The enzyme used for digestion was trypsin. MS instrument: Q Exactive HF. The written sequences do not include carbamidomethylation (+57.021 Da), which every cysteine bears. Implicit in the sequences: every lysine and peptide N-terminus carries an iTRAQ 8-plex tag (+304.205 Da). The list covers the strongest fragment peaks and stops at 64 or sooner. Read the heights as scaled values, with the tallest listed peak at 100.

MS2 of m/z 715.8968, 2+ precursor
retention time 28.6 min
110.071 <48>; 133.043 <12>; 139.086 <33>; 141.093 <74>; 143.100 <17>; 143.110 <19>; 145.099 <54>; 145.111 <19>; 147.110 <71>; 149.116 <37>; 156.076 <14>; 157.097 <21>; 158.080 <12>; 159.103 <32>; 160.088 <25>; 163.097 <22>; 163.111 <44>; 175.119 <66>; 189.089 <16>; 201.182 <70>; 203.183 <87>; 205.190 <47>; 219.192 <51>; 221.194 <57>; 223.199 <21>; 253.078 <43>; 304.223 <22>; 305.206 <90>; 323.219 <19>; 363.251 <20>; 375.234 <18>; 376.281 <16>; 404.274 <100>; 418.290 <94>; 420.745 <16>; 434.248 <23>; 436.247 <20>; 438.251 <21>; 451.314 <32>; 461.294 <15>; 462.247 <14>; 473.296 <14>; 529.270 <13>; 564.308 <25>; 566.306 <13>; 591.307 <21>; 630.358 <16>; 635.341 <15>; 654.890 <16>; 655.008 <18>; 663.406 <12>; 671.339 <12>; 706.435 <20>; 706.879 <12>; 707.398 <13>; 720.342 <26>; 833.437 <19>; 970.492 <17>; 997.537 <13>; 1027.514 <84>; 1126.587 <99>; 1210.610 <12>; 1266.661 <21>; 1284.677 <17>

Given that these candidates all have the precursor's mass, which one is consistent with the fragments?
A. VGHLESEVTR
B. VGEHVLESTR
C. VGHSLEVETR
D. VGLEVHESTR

Answer: A

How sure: 99%
Fragment annotation:
| m/z | ion |
|---|---|
| 110.071 | immonium H |
| 175.119 | y1 |
| 375.234 | y3 |
| 376.281 | a1 |
| 404.274 | b1 |
| 420.745 | b5^2+ |
| 461.294 | b2 |
| 591.307 | y5 |
| 720.342 | y6 |
| 833.437 | y7 |
| 970.492 | y8 |
| 1027.514 | y9 |